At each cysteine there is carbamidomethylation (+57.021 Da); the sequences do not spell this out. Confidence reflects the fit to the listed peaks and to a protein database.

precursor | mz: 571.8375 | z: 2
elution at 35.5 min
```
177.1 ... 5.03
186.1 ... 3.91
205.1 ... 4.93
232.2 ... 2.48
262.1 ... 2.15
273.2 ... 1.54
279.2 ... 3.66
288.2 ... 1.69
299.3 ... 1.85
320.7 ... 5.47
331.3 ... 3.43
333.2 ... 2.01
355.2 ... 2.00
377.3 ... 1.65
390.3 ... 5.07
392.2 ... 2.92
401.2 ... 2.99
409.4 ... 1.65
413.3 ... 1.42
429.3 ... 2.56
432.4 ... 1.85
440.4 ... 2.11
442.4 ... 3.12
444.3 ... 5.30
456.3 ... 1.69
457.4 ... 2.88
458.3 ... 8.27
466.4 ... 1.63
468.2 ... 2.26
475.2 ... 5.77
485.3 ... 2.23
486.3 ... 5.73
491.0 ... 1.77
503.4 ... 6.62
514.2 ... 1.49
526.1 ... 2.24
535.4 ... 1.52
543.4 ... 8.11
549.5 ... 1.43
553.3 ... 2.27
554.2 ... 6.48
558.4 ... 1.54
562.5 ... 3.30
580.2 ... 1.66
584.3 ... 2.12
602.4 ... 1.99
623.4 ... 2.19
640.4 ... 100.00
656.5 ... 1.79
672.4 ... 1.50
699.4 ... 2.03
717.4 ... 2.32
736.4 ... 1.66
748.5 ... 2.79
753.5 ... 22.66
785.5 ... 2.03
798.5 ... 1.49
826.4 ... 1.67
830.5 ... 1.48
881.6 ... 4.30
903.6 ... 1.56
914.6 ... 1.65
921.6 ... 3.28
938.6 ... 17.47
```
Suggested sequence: GFGQLPVIVGR (confidence 0.99)
Formula: C53H87N15O13
Calculated monoisotopic mass: 1141.6608 Da
Precursor mass error: -0.3 ppm
Share of listed intensity explained: 66%
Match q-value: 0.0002
Observed mass: 1141.660 Da
Order not fixed by the main ion series: G1-F2, G10-R11
Peaks accounted for: 232.2 -> y2+, 331.3 -> y3+, 444.3 -> y4+, 543.4 -> y5+, 640.4 -> y6+, 320.7 -> y6++, 753.5 -> y7+, 881.6 -> y8+, 938.6 -> y9+, 205.1 -> b2+, 262.1 -> b3+, 390.3 -> b4+, 503.4 -> b5+, 699.4 -> b7+, 623.4 -> y6-NH3+, 921.6 -> y9-NH3+, 485.3 -> b5-H2O+, 486.3 -> b5-NH3+, 177.1 -> a2+

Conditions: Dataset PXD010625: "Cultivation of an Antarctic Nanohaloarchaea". Recorded for this sample: run type: fraction series; organism: Candidatus Nanohaloarchaeum antarcticus with Halorubrum lacusprofundi (enrichment co-culture); material: cells (whole cell protein extract); extract: SDS-PAGE gel slice, in-gel trypsin digest; fraction: gel slice 95-175 kDa. Digestion of the proteins employed trypsin. For these measurements the instrument was Orbitrap Fusion Lumos. Fragment masses are of low resolution, good to about 0.5 m/z.